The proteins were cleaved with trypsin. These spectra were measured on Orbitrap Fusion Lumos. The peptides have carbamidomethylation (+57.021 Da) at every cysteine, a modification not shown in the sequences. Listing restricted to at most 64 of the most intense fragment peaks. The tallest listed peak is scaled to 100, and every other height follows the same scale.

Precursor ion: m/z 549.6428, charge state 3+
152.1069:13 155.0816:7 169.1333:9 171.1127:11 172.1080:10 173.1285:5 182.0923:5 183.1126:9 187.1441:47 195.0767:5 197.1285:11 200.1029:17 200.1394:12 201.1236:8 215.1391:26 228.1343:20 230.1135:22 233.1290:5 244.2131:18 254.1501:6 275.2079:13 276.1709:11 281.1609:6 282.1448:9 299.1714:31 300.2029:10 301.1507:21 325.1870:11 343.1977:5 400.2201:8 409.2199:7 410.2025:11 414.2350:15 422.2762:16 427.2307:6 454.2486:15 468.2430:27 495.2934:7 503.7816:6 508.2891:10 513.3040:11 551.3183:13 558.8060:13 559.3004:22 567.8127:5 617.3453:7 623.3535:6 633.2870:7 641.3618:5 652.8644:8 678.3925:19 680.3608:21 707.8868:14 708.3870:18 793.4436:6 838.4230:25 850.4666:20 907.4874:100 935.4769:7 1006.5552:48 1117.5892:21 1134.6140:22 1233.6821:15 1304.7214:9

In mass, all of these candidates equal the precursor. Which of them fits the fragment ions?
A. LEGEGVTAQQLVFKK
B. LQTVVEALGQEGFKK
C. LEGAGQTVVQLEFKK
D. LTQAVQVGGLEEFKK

The answer is D. Ion matches (b and y): 2 for A, 5 for B, 3 for C and 21 for D.

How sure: 0.99
Marked peaks:
AV internal 171.1127
QA-CO internal 172.1080
a2 187.1441
b2-H2O 197.1285
QA internal 200.1029
VQ-CO internal 200.1394
b2 215.1391
VQ internal 228.1343
TQ internal 230.1135
y2 275.2079
FK internal 276.1709
QAV internal 299.1714
TQA internal 301.1507
b3-H2O 325.1870
b3 343.1977
TQAV internal 400.2201
b4 414.2350
y3 422.2762
QAVQ internal 427.2307
y8++ 454.2486
b5-H2O 495.2934
y9++ 503.7816
b5 513.3040
y4 551.3183
y10-H2O++ 558.8060
y10-NH3++ 559.3004
y10++ 567.8127
y11++ 617.3453
b6-H2O 623.3535
b6 641.3618
y12++ 652.8644
y5 680.3608
y13-H2O++ 707.8868
y13-NH3++ 708.3870
y6 793.4436
y7 850.4666
y8 907.4874
y9 1006.5552
y10-NH3 1117.5892
y10 1134.6140
y11 1233.6821
y12 1304.7214